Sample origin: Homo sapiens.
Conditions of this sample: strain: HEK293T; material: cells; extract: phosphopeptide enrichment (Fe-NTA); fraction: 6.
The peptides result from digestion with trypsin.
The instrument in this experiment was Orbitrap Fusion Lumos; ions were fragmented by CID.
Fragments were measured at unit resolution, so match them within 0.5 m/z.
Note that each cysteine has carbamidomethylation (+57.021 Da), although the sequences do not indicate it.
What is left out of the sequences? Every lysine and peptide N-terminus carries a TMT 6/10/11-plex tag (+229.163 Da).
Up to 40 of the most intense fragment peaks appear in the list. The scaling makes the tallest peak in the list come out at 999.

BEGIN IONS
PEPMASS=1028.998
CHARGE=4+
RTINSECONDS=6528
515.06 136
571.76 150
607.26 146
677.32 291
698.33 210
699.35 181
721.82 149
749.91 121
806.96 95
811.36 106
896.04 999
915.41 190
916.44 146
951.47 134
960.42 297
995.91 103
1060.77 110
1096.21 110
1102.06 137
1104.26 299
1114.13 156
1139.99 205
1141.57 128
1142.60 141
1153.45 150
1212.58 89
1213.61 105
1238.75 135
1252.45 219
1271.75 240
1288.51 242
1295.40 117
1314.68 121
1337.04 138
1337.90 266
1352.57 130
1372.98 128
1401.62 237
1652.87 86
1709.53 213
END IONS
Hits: {"LQDISELLATGAGLSESEAEPDGDHNIT[Phospho]ELPQAVAGR": "less likely", "LQDISELLATGAGLSES[Phospho]EAEPDGDHNITELPQAVAGR": "less likely", "LQDISELLATGAGLS[Phospho]ESEAEPDGDHNITELPQAVAGR": "less likely"}
The peaks do not settle the modification site.
Peak identities (best match):
ion	m/z
y7	698.33
y8	811.36
b6	915.41
b8	1141.57
b9	1212.58
b24++	1314.68
y25++	1337.04
b11-H2O	1352.57